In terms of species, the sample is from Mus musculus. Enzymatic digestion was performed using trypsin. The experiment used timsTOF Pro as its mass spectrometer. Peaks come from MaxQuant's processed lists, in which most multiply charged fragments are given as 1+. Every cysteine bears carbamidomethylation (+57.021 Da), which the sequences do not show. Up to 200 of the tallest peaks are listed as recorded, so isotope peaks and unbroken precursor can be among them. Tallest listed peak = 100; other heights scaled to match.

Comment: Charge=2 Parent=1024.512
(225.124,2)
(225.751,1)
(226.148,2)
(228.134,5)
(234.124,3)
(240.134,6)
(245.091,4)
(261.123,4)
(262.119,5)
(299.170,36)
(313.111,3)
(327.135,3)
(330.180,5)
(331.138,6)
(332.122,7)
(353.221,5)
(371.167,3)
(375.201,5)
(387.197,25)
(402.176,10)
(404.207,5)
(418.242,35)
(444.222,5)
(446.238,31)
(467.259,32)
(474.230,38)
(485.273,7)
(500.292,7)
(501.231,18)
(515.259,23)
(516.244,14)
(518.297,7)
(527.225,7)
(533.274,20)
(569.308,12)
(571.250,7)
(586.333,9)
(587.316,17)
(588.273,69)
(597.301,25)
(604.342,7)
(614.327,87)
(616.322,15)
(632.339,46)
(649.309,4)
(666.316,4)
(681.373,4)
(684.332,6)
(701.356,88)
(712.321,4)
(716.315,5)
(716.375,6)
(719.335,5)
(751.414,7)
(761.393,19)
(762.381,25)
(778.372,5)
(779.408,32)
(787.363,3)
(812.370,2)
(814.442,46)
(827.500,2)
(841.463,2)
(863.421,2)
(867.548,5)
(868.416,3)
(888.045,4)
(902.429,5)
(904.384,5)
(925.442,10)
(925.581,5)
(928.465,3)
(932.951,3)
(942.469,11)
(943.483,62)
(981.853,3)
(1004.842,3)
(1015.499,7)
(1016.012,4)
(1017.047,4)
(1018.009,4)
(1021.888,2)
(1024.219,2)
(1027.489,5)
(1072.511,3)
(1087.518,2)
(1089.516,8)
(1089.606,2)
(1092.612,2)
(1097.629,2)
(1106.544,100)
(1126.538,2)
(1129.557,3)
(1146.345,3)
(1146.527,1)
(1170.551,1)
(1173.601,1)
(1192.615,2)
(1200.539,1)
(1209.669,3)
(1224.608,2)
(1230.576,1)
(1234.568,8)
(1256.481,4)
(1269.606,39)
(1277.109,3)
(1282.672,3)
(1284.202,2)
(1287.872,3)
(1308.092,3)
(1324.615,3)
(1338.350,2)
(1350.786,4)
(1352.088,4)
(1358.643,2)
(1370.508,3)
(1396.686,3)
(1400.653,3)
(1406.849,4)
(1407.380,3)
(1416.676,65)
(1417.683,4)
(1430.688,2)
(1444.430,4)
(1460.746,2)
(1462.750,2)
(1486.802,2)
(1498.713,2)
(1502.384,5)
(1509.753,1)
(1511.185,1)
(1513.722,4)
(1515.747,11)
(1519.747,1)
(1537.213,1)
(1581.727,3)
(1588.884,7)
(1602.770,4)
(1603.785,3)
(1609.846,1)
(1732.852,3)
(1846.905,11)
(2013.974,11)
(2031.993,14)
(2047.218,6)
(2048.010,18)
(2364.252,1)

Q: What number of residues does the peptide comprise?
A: A total of 17 residues.

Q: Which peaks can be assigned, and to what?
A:
ion	m/z
y3	387.197
y4	474.230
y5	588.273
y6	701.356
y7	814.442
y8	943.483
y9	1106.544
y10	1269.606
y11	1416.676
y12	1515.747
y13	1602.770
b3	299.170
b4	446.238
b5	533.274
b6	632.339
b7	779.408
b8	942.469
b10	1234.568
b12	1460.746
y5-NH3	571.250
y6-NH3	684.332
y9-NH3	1089.516
y12-NH3	1498.713
b5-H2O	515.259
b5-NH3	516.244
b6-H2O	614.327
b7-H2O	761.393
b7-NH3	762.381
b8-NH3	925.442
b9-H2O	1087.518
a4	418.242
a6	604.342
a7	751.414
precursor-H2O++	1015.499
precursor	2048.010
internal LN	228.134
internal NF-CO	234.124
internal NF	262.119
internal YY	327.135
internal LNF	375.201
y11 13C	1417.683
y13 13C	1603.785

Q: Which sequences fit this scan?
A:
* ALNFSVFYYEILNSPDR (prob. 99%)

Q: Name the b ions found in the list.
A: b3, b4, b5, b6, b7, b8, b10 and b12.

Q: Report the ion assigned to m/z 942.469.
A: The identity of the m/z 942.469 peak is b8: the first 8 residues (ALNFSVFY), charge 1+.

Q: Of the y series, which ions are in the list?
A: y3, y4, y5, y6, y7, y8, y9, y10, y11, y12 and y13.